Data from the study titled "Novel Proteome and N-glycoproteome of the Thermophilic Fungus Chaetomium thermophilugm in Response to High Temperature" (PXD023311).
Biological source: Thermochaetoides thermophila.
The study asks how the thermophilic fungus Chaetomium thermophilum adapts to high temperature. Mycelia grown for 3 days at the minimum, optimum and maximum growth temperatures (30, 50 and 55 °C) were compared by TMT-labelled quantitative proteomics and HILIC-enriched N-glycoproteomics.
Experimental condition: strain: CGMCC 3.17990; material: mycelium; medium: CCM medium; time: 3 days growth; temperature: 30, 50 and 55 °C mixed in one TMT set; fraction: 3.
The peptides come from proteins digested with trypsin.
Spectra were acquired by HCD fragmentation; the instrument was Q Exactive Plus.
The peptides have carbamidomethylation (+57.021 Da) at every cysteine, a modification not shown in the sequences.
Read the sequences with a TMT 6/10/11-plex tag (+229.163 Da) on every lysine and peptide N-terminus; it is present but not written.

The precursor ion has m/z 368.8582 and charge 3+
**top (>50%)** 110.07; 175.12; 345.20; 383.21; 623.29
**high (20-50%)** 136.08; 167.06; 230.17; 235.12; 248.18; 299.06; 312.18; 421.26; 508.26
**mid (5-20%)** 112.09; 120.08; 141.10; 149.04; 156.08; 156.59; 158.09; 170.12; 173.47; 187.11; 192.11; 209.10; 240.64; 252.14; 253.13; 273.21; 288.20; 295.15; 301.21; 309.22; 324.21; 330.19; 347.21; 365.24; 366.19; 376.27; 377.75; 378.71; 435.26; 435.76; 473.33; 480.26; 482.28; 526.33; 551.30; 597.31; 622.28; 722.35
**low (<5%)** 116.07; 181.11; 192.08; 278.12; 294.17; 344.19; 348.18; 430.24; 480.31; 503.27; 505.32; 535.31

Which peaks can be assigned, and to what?
y1+ +R (175.12); y2+ +H (312.18); y2++ (156.59); y3+ +A (383.21); y3++ (192.11); y4+ +V (482.28); y5+ +D (597.31); b1+ +N(deam) (345.20); b2+ +Y (508.26); b3+ +D (623.29); b4+ +V (722.35); y1-NH3+ (158.09); y2-H2O+ (294.17); y2-NH3+ (295.15); y3-NH3+ (366.19); a2+ (480.26); internal AH-CO (181.11); internal AH (209.10); imm H (110.07); imm R-NH3 (112.09); imm Y (136.08); whole tag (230.17)

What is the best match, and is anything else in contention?
N(deam)YDVAHR
Confidence in the match: 0.99

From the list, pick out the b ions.
b1, b2, b3 and b4.

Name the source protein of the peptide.
Protein transport protein SEC31 (CTHT_0002660, G0RZE3, Chaetomium thermophilum), residues 1198 to 1204.

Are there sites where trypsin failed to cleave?
None were missed.